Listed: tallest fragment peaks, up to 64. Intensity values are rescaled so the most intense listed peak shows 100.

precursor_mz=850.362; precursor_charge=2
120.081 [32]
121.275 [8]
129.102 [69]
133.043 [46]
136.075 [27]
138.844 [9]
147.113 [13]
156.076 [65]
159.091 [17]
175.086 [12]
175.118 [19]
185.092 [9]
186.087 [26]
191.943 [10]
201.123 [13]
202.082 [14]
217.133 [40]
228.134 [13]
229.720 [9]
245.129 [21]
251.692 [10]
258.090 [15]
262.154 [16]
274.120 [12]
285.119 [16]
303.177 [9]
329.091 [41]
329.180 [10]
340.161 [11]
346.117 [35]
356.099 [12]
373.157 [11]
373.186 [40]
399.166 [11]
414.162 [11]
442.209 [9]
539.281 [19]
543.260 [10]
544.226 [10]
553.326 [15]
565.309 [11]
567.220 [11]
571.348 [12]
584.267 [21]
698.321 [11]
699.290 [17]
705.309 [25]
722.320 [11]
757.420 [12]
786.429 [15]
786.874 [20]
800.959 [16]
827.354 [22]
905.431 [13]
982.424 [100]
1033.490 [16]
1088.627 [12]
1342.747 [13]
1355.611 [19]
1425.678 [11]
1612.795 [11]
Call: QGC[+57.0215]PFQPWDGLEEH
Certainty: 0.99
Modified residues: carbamidomethylation on C3
Formula: C75H102N20O24S
Calculated monoisotopic mass: 1698.7097 Da
Matched intensity: 40%
Backbone bonds with an ion: 8 of 13
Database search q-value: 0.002
Precursor neutral mass: 1698.709 Da
Specificity: one end was not made by the enzyme
Residues the ladder does not order: Q1-G2, P4-Q6, P7-W8, G10-L11
Ion assignments: y1 = 156.076 | y2 = 285.119 | y3 = 414.162 | y5 = 584.267 | y6 = 699.290 | y8 = 982.424 | b2 = 186.087 | b3 = 346.117 | b3-17 = 329.091 | internal-PFQ = 373.186 | internal-PWD = 399.166 | imm(F) = 120.081 | imm(C(cam)) = 133.043 | imm(W) = 159.091

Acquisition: Material from Homo sapiens was analysed. Recorded for this sample: strain: hTERT ipn02.3 2lambda Schwann cell line; material: cultured Schwann cells; genotype: NF2 knockout; clone: NF2 knockout clone 3; medium: DMEM with 10% fetal bovine serum; extract: multiplexed kinase inhibitor bead (MIB) enrichment. Peptides were generated by digestion with trypsin. Spectra from Q Exactive HF, fragmentation method HCD.